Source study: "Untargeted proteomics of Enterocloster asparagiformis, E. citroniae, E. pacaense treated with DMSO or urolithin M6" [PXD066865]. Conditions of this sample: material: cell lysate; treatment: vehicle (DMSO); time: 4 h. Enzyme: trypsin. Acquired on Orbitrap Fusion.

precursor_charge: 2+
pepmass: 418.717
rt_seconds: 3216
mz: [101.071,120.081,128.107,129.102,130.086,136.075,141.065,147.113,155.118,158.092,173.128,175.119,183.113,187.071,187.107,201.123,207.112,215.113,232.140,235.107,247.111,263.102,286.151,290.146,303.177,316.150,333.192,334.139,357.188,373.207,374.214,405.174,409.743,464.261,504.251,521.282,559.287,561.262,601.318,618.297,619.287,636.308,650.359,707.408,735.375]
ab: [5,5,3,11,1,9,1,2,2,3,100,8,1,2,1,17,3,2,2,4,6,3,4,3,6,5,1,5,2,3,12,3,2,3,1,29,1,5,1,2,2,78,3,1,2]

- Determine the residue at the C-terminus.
  That is arginine (R).

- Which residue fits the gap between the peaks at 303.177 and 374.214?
  The distance between the peaks is 71.037, which fits the residue mass of alanine (A), 71.037.

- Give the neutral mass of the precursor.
  835.419 Da, obtained as 2 × (m/z − 1.00728).

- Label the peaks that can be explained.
  y1 +R	175.119
y2 +G	232.140
y3 +A	303.177
y4 +A	374.214
y5 +F	521.282
y6 +D	636.308
y7 +V	735.375
b2 +TV	201.123
b3 +D	316.150
y1-NH3	158.092
y2-NH3	215.113
y3-NH3	286.151
y4-NH3	357.188
y5-NH3	504.251
y6-H2O	618.297
y6-NH3	619.287
b2-H2O	183.113
a2	173.128
int. DF-CO	235.107
int. DF	263.102
int. DFA	334.139
int. DFAA	405.174
imm F	120.081

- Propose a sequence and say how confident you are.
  {"TVDFAAGR": "99%"}

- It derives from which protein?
  Phosphoglucosamine mutase (glmM, C0CU76, [Clostridium] asparagiforme), residues 151 to 158; it is shared, with other genes numbering 2.

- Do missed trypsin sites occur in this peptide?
  Missed cleavages: none.

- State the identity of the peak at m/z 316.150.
  m/z 316.150 is assigned as b3, that is, the first 3 residues (TVD), charge 1+.

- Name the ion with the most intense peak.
  Identity of m/z 173.128: a2 - the first 2 residues (TV), charge 1+, minus CO.